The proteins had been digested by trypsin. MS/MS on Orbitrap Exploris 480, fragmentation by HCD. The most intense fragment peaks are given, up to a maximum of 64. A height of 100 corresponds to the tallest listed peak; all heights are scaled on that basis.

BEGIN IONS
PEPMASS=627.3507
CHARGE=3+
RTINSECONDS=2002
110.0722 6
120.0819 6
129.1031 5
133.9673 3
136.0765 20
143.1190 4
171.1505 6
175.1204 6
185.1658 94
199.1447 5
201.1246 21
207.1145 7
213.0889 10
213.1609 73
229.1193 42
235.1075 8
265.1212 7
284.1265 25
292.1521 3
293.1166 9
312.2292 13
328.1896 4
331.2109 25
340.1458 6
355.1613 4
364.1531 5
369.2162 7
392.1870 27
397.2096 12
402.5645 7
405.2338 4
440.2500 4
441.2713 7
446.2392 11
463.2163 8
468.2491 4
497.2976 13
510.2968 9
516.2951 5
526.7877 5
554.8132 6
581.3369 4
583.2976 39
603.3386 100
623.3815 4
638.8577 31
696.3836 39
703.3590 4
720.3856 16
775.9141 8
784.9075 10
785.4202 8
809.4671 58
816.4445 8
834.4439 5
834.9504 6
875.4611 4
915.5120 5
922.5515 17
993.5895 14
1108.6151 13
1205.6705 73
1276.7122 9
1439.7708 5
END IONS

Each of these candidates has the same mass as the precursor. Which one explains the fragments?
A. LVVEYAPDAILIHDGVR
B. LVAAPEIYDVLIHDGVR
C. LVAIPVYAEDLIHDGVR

(A)

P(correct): 0.99
Peak annotations: imm. H at 110.0722, imm. Y at 136.0765, int VV-CO at 171.1505, y(1) at 175.1204, a(2) at 185.1658, int VV at 199.1447, int VE-CO at 201.1246, int YA-CO at 207.1145, int PD at 213.0889, b(2) at 213.1609, int VE at 229.1193, int YA at 235.1075, int EY-CO at 265.1212, int APD at 284.1265, y(5)^2 at 292.1521, int EY at 293.1166, b(3) at 312.2292, int VVE at 328.1896, y(3) at 331.2109, int APDA at 355.1613, int EYA at 364.1531, int PDAI at 397.2096, y(7)^2 at 405.2338, b(4) at 441.2713, y(4) at 446.2392, y(9)^2 at 497.2976, int PDAIL at 510.2968, y(10)^2 at 554.8132, y(5) at 583.2976, y(11)^2 at 603.3386, int PDAILI at 623.3815, y(12)^2 at 638.8577, y(6) at 696.3836, y(13)^2 at 720.3856, y(14)^2 at 784.9075, y(7) at 809.4671, y(15)^2 at 834.4439, y(15)^2 M+1 at 834.9504, y(16)-NH3^2 at 875.4611, y(8) at 922.5515, y(9) at 993.5895, y(10) at 1108.6151, y(11) at 1205.6705, y(12) at 1276.7122, y(13) at 1439.7708